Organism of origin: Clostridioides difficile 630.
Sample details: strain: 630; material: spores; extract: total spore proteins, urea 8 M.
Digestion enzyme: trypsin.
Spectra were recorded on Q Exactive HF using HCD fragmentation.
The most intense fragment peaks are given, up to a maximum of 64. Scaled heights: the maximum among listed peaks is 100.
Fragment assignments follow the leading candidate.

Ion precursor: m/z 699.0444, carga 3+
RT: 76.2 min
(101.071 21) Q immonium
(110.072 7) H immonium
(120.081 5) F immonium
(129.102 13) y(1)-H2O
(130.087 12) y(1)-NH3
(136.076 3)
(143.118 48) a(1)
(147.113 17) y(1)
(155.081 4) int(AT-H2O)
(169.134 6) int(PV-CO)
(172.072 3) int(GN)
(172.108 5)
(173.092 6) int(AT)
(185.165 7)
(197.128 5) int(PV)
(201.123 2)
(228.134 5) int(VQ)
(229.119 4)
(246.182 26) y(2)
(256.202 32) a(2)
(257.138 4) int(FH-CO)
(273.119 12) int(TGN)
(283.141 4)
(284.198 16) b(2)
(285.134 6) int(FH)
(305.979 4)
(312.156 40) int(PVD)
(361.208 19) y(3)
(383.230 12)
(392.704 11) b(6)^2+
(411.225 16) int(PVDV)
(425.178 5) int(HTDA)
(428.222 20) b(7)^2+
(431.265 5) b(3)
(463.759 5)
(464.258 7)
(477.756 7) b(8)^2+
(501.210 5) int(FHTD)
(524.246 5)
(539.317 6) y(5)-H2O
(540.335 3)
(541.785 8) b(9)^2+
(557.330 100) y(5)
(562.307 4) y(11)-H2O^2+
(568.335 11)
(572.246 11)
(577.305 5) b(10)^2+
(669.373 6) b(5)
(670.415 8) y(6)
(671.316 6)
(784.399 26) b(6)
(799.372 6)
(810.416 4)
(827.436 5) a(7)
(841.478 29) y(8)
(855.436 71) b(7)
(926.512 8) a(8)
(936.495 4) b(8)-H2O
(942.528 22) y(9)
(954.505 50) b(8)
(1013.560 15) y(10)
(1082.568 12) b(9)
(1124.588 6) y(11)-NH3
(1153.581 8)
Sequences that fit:
1) (+57.02)-ILFHTDAVQATGNIPVDVK (medium)